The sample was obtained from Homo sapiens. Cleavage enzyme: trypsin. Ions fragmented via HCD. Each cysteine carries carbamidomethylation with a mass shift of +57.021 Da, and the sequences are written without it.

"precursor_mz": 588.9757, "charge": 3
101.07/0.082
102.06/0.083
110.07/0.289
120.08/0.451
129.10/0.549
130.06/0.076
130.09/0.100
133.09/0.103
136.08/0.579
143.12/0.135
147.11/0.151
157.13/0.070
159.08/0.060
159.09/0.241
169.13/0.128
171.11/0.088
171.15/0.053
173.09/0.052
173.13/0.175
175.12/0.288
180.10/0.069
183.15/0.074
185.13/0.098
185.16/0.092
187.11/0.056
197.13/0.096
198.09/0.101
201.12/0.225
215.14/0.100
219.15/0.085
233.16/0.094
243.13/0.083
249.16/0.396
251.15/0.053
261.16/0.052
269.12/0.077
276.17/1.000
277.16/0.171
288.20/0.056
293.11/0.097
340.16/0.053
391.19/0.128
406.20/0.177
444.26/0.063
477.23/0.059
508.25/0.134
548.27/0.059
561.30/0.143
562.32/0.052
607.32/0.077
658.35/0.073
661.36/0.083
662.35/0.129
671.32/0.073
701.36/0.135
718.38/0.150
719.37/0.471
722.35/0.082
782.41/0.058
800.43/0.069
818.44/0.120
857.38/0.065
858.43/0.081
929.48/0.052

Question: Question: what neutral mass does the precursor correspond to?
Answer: Result 1763.905 Da; calc: (m/z − 1.00728) × 3.

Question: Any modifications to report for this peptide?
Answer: Yes, the peptide is modified: deamidation on N16.

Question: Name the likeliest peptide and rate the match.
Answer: IYELAAGGTAVGTGLN(+0.98)TR
Conf.: 0.99

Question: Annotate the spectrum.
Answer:
- immonium E, 102.06
- immonium Y, 136.08
- internal AV-CO, 143.12
- internal LA-CO, 157.13
- internal GT, 159.08
- internal AV, 171.11
- internal TA, 173.09
- y1+, 175.12
- internal LA, 185.13
- a2+, 249.16
- y2+, 276.17
- b2+, 277.16
- internal YE, 293.11
- y3+, 391.19
- b3+, 406.20
- internal YELA, 477.23
- y5+, 561.30
- b6+, 661.36
- y6+, 662.35
- y7-H2O+, 701.36
- b7+, 718.38
- y7+, 719.37
- y8-H2O+, 800.43
- y8+, 818.44
- b9-H2O+, 858.43
- b10-H2O+, 929.48

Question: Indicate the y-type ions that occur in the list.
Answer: y1, y2, y3, y5, y6, y7 and y8.

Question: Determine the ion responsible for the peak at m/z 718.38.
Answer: The m/z 718.38 peak is b7+, meaning the first 7 residues (IYELAAG), charge 1+.

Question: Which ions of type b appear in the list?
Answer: b2, b3, b6 and b7.